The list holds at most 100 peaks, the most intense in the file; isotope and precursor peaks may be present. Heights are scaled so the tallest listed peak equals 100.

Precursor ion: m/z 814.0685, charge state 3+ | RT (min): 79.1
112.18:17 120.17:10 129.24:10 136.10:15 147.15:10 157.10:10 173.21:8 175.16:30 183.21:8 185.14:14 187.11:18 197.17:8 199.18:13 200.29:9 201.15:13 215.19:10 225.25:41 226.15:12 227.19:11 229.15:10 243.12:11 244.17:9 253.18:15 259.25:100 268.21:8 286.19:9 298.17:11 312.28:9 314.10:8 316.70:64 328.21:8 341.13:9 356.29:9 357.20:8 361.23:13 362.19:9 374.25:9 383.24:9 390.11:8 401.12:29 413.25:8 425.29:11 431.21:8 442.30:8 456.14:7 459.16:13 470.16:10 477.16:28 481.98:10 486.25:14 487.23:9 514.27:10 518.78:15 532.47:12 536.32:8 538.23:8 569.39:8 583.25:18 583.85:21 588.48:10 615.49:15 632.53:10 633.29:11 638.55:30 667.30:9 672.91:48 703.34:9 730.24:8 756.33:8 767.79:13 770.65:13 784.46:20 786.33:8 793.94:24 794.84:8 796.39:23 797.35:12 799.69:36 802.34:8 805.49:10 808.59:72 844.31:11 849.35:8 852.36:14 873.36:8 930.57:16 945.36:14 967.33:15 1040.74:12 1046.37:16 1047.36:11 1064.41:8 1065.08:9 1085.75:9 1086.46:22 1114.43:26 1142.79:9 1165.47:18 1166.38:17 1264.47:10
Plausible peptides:
1. [+26.0157]-LLGDRYEYEVITTNDDRWR 80%
Precursor neutral mass: 2439.184 Da
Fragment annotation: 112.18 -> a1, 136.10 -> imm. Y, 157.10 -> y1-H2O, 175.16 -> y1, 225.25 -> a2, 253.18 -> b2, 259.25 -> y3++, 316.70 -> y4++, 361.23 -> y2, 425.29 -> b4, 431.21 -> y6++, 518.78 -> b8++, 532.47 -> y8++, 583.25 -> b9++, 638.55 -> y10++, 672.91 -> y15+++, 756.33 -> b18+++, 784.46 -> y12++, 849.35 -> y13++, 873.36 -> b7, 930.57 -> y14++, 1040.74 -> b17++, 1165.47 -> b9, 1264.47 -> b10

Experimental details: Species: Salmonella phage SPN3US. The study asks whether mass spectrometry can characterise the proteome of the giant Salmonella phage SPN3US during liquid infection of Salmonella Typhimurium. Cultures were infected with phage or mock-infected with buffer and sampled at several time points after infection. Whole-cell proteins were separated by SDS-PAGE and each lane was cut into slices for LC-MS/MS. Sample conditions: material: cells; medium: M9CA medium with glucose. The protein sample was treated with trypsin for digestion. Note that the instrument was Orbitrap Fusion Lumos. The fragment scans are low resolution (about ±0.5 m/z).